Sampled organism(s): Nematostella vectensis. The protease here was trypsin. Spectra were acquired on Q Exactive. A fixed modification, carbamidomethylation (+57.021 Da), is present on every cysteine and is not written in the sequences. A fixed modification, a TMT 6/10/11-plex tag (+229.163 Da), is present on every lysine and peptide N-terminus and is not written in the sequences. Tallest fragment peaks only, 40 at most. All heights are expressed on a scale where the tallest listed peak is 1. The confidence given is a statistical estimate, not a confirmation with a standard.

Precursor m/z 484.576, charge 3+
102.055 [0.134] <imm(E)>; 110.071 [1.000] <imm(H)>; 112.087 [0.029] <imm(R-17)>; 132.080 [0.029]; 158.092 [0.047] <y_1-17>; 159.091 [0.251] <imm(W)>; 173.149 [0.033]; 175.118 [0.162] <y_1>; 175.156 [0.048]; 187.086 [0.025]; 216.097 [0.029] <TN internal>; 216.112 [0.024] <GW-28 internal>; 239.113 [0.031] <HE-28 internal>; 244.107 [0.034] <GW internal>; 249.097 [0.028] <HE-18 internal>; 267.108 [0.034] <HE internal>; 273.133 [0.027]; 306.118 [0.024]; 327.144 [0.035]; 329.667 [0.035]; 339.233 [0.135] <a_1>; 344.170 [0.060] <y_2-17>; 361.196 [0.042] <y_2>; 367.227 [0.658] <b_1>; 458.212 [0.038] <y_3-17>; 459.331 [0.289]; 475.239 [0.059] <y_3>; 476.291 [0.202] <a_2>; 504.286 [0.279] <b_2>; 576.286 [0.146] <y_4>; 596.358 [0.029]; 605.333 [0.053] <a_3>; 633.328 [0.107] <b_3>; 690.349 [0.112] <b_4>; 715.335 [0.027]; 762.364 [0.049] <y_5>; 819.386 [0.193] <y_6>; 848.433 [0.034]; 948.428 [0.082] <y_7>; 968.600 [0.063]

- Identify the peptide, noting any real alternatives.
  HHEGWTNWR (confidence 0.99)

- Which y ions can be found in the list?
  y1, y2, y3, y4, y5, y6 and y7.

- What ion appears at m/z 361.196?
  What appears at m/z 361.196 is y_2, namely the last 2 residues (WR), charge 1+.

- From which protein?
  alpha-L-fucosidase (NEMVEDRAFT_v1g198796, A7RLD1), residues 127 to 135.